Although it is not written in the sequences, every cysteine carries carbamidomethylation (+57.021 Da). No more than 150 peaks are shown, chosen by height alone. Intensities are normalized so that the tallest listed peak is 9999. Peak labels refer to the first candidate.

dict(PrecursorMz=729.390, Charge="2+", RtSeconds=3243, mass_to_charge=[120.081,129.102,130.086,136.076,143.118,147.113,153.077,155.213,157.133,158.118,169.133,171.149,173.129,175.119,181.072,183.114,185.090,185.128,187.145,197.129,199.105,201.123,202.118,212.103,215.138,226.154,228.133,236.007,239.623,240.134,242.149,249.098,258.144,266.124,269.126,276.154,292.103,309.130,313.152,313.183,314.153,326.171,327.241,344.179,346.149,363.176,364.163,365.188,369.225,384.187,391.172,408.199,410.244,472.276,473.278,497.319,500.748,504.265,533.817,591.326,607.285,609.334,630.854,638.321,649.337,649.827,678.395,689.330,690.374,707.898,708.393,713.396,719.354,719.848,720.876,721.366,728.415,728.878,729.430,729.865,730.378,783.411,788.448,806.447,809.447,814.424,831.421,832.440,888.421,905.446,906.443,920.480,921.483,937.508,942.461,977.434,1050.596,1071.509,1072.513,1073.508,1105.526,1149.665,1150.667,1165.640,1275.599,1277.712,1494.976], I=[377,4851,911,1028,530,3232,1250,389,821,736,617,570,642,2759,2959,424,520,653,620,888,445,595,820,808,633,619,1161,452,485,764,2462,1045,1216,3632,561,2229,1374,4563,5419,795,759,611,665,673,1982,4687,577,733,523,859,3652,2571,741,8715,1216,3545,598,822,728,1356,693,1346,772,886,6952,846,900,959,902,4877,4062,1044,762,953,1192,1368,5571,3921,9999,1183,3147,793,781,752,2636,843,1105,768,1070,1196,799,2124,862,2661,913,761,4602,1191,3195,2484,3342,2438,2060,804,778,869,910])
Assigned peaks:
147.11  y1+
276.15  y2+
472.28  y4+
609.33  y5+
809.45  y7+
937.51  y8+
1050.60  y9+
1149.67  y10+
1277.71  y11+
181.07  b1+
309.13  b2+
408.20  b3+
649.34  b5+
129.10  y1-H2O+
130.09  y1-NH3+
258.14  y2-H2O+
591.33  y5-H2O+
920.48  y8-NH3+
630.85  y11-NH3++
292.10  b2-NH3+
391.17  b3-NH3+
153.08  a1+
720.88  p-NH3++
169.13  int. PV-CO
173.13  int. TV-CO
183.11  int. TV-H2O
197.13  int. PV
201.12  int. TV
228.13  int. QV
326.17  int. PVE
473.28  y4+ isotope
921.48  y8-NH3+ isotope
1150.67  y10+ isotope
Possible identities:
1. (carb)-HQVIQTVHPVEK | 99%
Modified residues: carbamylation on the N-terminus | Elemental formula: C64H104N20O19 | Monoisotopic mass: 1456.7787 Da | Intensity explained: 40% | Source protein: Activity-dependent neuroprotector homeobox protein (ADNP, Q9H2P0) | Stretches of unproven order: T6-V7, P9-V10
Probable co-eluting peptide: IAGLYNDSEPPRK (2+, m/z 730.38): b2+ 185.13, b3+ 242.15, y4+ 497.32, y6+ 713.40, y8+ 942.46, y9+ 1105.53

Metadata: Sample organism: Homo sapiens. Recorded for this sample: run type: fraction series; strain: HEK293; material: cells; dose: 250 µg peptide; fraction: 05. Digestion: trypsin. How were the ions fragmented? By HCD.